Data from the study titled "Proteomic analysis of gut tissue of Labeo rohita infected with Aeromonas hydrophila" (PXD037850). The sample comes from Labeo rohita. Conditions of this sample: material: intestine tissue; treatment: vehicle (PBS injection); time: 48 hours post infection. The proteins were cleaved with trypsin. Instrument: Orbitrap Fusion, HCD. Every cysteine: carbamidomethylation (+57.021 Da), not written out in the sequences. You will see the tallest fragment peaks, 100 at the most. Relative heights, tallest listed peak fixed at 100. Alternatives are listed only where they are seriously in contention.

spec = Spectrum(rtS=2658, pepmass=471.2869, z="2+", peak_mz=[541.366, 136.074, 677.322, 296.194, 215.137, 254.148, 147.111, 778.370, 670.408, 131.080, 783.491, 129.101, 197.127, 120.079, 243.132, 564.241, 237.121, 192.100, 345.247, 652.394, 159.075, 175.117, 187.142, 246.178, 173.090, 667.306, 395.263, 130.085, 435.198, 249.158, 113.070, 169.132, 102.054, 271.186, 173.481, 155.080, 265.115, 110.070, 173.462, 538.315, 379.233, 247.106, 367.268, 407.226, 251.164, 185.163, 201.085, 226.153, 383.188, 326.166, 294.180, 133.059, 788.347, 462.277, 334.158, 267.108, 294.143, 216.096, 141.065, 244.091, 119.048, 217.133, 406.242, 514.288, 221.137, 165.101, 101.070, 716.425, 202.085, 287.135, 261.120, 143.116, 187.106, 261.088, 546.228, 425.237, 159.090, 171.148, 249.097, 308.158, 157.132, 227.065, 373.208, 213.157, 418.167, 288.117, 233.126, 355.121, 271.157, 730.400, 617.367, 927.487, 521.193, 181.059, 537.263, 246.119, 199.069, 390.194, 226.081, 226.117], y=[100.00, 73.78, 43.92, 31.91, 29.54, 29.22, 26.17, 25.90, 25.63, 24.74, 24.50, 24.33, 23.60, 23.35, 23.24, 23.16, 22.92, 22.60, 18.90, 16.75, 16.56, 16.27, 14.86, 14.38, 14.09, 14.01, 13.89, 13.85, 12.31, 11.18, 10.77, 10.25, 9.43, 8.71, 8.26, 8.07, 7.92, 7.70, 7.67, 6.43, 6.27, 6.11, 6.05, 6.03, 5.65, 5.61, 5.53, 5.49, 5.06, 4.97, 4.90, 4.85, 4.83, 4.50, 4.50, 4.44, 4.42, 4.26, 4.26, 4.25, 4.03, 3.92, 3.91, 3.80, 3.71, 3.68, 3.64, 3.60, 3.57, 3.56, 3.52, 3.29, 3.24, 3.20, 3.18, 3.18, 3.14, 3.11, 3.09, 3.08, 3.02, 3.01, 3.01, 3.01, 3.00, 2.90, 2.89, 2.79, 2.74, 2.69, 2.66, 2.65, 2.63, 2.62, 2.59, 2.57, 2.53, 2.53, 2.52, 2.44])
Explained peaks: 147.111: y1 +K, 246.178: y2 +V, 345.247: y3 +V, 541.366: y5 +PV, 271.186: y5++, 670.408: y6 +E, 783.491: y7 +L, 159.075: b2 +GT, 129.101: y1-H2O, 130.085: y1-NH3, 652.394: y6-H2O, 141.065: b2-H2O, 254.148: b3-H2O, 383.188: b4-H2O, 131.080: a2, 462.277: parent-H2O++, 296.194: internal PVV, 308.158: internal EPV-H2O, 326.166: internal EPV, 395.263: internal PVVV, 425.237: internal EPVV, 102.054: E immonium
First choice: GTLEPVVVK, 99%
Mods: none; Chemical formula: C43H76N10O13; Error: -0.1 ppm; Explained intensity: 39%; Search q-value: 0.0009; Stretches of unproven order: G1-T2, P5-V6